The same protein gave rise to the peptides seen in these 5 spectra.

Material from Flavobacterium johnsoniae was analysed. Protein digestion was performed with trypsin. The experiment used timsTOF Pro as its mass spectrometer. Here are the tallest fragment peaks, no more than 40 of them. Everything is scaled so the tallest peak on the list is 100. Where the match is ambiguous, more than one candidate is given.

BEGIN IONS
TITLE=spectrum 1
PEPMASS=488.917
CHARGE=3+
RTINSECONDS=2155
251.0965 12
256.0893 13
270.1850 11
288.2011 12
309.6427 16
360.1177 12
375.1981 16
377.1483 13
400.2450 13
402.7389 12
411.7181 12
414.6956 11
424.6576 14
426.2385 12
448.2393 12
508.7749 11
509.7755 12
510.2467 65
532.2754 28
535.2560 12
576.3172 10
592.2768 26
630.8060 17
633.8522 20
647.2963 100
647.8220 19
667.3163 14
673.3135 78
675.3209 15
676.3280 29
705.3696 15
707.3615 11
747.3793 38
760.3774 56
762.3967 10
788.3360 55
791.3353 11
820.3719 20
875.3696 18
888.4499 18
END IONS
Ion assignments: 647.30 y5 | 760.38 y6 | 676.33 y11++ | 532.28 y4 | 647.82 y10++ | 888.45 y7 | 705.37 b6 | 667.32 y11-H2O++ | 288.20 y2 | 535.26 YDKQ internal | 508.77 y8++
Ranked matches:
  LGYDKQLN(deam)EDLR: very strong

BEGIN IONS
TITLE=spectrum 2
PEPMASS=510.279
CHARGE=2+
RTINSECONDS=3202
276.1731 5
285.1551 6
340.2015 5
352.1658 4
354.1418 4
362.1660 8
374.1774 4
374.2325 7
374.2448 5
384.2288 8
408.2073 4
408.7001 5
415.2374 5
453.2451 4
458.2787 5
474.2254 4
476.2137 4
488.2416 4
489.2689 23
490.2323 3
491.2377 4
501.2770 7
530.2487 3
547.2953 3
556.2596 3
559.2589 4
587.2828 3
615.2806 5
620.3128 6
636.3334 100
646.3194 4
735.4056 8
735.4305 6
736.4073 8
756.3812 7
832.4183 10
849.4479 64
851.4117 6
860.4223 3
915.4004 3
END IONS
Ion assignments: 636.33 y5 | 849.45 y7 | 489.27 y4 | 832.42 y7-NH3 | 384.23 b4 | 735.41 y6 | 501.28 prec-H2O++ | 285.16 b3 | 374.24 y3 | 476.21 NVFD internal | 646.32 b6 | 490.23 FDVQ internal
Ranked matches:
  GINVFDVQK: very strong

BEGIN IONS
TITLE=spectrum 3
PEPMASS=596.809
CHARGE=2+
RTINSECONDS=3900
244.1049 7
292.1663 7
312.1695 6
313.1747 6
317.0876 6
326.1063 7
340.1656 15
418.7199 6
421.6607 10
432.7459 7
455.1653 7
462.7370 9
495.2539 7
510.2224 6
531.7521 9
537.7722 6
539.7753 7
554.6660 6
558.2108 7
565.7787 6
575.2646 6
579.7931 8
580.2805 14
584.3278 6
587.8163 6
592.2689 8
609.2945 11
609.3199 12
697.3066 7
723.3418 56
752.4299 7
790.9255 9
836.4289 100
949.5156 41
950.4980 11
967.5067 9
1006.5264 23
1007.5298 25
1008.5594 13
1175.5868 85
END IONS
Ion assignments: 836.43 y7 | 723.34 y6 | 949.52 y8 | 1007.53 y9 iso1 | 1006.53 y9 | 609.29 y5 | 592.27 y5-NH3 | 244.10 b2 | 495.25 y4 | 292.17 y2-H2O | 418.72 y7++ | 584.33 b5
Ranked matches:
  WGILNNNAYK: very strong

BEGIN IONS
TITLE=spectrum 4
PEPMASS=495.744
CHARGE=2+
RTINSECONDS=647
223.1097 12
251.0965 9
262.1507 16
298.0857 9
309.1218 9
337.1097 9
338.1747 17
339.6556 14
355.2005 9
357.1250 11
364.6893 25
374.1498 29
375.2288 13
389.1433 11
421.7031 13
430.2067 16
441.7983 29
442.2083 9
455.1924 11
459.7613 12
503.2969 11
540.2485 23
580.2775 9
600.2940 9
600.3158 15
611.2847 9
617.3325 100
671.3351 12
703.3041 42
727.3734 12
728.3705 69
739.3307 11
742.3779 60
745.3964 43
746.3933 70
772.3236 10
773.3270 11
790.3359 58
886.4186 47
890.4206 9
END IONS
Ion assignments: 617.33 y5 | 728.37 y6-NH3 | 745.40 y6 | 374.15 b3 | 364.69 y6-NH3++ | 262.15 y2 | 430.21 y7-NH3++ | 600.32 y5-NH3 | 375.23 y3 | 727.37 y6-H2O | 503.30 y4 | 357.13 b3-NH3
Ranked matches:
  NMQNQISR: very strong

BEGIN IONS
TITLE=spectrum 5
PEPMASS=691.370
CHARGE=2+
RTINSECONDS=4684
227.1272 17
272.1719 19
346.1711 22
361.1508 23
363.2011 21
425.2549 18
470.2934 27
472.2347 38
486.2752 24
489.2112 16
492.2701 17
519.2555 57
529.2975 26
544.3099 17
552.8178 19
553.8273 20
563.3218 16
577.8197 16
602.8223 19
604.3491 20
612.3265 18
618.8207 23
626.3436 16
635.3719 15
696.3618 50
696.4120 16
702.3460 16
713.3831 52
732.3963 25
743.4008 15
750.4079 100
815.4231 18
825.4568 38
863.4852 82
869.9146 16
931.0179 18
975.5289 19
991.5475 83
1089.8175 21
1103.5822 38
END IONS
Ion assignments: 750.41 y6 | 991.55 y8 | 863.49 y7 | 519.26 b5 | 1103.58 b10 | 470.29 IDKL internal | 732.40 y6-H2O | 552.82 y9++ | 544.31 y9-NH3++ | 635.37 y5
Ranked matches:
  GGYLQIDKLDFI: very strong

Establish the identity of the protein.
Porin (SAMN05444388_101124, A0A1M5FVJ1).

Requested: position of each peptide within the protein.
NMQNQISR (25-32), GINVFDVQK (36-44), GGYLQIDKLDFI (141-152), LGYDKQLNEDLR (255-266), WGILNNNAYK (295-304).

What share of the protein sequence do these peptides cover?
They cover 11% of the protein, 51 of its 483 residues.